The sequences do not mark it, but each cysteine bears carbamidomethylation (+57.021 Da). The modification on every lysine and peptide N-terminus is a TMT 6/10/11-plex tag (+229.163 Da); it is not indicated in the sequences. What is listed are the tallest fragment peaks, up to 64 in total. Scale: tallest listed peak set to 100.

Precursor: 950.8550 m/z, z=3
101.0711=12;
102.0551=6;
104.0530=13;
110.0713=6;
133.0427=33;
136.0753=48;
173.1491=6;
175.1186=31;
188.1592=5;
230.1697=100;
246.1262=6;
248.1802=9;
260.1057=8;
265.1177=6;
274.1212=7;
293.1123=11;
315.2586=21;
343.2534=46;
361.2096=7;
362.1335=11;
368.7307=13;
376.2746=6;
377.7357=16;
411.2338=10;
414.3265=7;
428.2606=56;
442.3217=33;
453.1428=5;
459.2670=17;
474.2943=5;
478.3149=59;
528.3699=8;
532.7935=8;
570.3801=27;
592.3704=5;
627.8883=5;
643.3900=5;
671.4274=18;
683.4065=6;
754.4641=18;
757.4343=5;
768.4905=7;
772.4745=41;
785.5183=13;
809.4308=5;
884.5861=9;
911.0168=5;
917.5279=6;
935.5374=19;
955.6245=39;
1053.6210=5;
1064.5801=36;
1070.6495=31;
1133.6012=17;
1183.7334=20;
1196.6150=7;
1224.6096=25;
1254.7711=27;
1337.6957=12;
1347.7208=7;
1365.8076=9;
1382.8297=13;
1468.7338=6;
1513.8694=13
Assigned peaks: 175.1186 = y1 +R | 428.2606 = y4 +PGV | 785.5183 = y5 +K | 884.5861 = y6 +V | 955.6245 = y7 +A | 478.3149 = y7++ | 1070.6495 = y8 +D | 1183.7334 = y9 +I | 592.3704 = y9++ | 1254.7711 = y10 +A | 627.8883 = y10++ | 1382.8297 = y11 +Q | 1513.8694 = y12 +M | 757.4343 = y12++ | 343.2534 = b1 +L | 442.3217 = b2 +V | 570.3801 = b3 +Q | 671.4274 = b4 +T | 772.4745 = b5 +T | 935.5374 = b6 +Y | 1064.5801 = b7 +E | 1224.6096 = b8 +C | 1337.6957 = b9 +L | 1468.7338 = b10 +M | 411.2338 = y4-NH3 | 768.4905 = y5-NH3 | 1053.6210 = y8-NH3 | 1365.8076 = y11-NH3 | 683.4065 = y11-NH3++ | 1196.6150 = y19-NH3++ | 754.4641 = b5-H2O | 917.5279 = b6-H2O | 315.2586 = a1 | 414.3265 = a2 | 246.1262 = int(CL-CO) | 260.1057 = int(MQ) | 265.1177 = int(TY) | 274.1212 = int(CL) | 293.1123 = int(YE) | 453.1428 = int(YEC) | 528.3699 = int(AVK) | 101.0711 = imm Q | 102.0551 = imm E | 104.0530 = imm M | 133.0427 = imm C(cam) | 136.0753 = imm Y | 230.1697 = tag ion
Peptide matches: {"LVQTTYECLMQAIDAVKPGVR": 0.99}
Mods: only the fixed ones
Formula: C120[13C]8H214N30[15N]2O36S2
Calculated monoisotopic mass: 2849.5549 Da
Mass error: -4.1 ppm
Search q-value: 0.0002
Measured neutral mass: 2849.543 Da

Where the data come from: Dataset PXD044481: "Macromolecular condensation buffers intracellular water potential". Taxon: Mus musculus. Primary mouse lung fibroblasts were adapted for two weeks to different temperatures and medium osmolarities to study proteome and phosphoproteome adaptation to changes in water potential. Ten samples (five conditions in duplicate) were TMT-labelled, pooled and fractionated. Recorded for this sample: material: primary lung fibroblasts; tmt channels: control, hypoosmotic, hyperosmotic, low temperature, high temperature (duplicates) mixed in one run. Proteins were digested with trypsin. Instrument: Q Exactive (fragmentation by HCD).